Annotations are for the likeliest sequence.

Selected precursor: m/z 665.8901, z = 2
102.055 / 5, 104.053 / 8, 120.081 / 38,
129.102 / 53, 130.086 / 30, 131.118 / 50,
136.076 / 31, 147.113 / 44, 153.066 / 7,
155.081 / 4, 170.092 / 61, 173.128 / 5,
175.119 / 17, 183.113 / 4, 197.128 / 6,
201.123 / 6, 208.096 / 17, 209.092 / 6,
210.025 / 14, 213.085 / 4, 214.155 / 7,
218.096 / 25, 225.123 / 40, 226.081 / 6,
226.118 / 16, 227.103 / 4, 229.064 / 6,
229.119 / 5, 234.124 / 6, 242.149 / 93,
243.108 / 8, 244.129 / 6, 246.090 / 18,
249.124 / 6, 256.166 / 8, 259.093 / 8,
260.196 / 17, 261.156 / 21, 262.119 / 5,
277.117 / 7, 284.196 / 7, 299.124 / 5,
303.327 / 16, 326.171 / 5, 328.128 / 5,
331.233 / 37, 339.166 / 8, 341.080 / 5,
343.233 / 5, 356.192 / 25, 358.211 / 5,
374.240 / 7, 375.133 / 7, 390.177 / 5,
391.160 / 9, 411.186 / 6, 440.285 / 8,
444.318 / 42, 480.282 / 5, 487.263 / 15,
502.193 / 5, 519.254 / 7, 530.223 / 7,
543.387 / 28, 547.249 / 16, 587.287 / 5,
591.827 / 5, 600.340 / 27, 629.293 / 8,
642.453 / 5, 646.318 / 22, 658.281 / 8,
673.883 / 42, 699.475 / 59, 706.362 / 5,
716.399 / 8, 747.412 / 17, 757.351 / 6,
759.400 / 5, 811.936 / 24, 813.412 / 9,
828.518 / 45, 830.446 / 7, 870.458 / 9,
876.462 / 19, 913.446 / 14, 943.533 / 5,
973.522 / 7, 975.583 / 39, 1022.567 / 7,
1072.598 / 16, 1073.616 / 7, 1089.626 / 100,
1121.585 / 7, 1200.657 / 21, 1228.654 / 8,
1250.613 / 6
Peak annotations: 147.113 = y1, 260.196 = y2, 331.233 = y3, 444.318 = y4, 543.387 = y5, 642.453 = y6, 699.475 = y7, 828.518 = y8, 975.583 = y9, 1089.626 = y10, 242.149 = b2, 356.192 = b3, 129.102 = y1-H2O, 130.086 = y1-NH3, 1072.598 = y10-NH3, 1200.657 = y11-NH3, 600.340 = y11-H2O++, 225.123 = b2-NH3, 339.166 = b3-NH3, 214.155 = a2, 234.124 = int(NF-CO), 243.108 = int(QN), 249.124 = int(FE-CO), 256.166 = int(GVV), 262.119 = int(NF), 277.117 = int(FE), 284.196 = int(VIA), 390.177 = int(QNF), 391.160 = int(NFE), 102.055 = E immonium, 120.081 = F immonium
ID: IQNFEGVVIAIK, probability 0.99
Elemental formula: C62H103N15O17
Calculated monoisotopic mass: 1329.7656 Da
Precursor mass error: +0.0 ppm
Bonds covered: 10 of 11
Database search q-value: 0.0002
Protein: Large ribosomal subunit protein bL19 (rplS, B9L6B0)
Neutral mass: 1329.766 Da

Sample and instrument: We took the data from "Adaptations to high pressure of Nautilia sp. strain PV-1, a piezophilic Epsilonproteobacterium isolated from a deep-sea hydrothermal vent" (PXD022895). Sample species: Nautilia sp. PV-1. Conditions of this sample: strain: PV-1; material: cells; genome: NZ_CP026530. Digested with trypsin. The measurements were made on Q Exactive HF.